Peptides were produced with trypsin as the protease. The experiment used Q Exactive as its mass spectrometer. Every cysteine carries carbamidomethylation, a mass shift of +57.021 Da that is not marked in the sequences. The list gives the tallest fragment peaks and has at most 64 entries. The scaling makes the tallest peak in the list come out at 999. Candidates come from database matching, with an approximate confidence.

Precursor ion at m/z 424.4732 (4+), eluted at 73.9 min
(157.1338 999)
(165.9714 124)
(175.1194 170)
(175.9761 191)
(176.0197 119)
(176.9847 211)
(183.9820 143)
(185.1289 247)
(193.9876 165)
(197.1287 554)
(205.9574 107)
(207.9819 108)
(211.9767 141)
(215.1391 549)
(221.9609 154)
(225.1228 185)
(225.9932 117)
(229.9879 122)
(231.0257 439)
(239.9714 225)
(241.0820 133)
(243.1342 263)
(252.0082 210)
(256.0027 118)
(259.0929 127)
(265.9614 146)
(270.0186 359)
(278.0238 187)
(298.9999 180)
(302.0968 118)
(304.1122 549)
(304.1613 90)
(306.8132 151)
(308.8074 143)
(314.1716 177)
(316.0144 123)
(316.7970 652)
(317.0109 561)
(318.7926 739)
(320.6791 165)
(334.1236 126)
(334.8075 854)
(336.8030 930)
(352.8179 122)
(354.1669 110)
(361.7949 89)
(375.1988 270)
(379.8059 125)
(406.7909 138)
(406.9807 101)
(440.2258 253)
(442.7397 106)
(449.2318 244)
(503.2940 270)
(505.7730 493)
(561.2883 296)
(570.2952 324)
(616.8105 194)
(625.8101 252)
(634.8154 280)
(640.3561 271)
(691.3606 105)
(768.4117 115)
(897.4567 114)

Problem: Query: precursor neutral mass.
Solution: A neutral mass of 1693.864 Da follows from (m/z − 1.00728) × 4.

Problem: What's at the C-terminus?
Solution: R, arginine.

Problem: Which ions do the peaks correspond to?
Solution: {"a2": 157.1338, "y1": 175.1194, "b2": 185.1289, "y2": 304.1613, "b3": 314.1716, "y5++": 320.6791, "y3": 375.1988, "y7-H2O++": 440.2258, "y7++": 449.2318, "y4": 503.2940, "y8++": 505.7730, "y9-H2O++": 561.2883, "y9++": 570.2952, "y10-H2O++": 625.8101, "y10++": 634.8154, "y5": 640.3561, "y11++": 691.3606, "y6": 768.4117, "y7": 897.4567}

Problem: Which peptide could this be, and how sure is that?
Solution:
1. AIELEELEQHKAER [firm]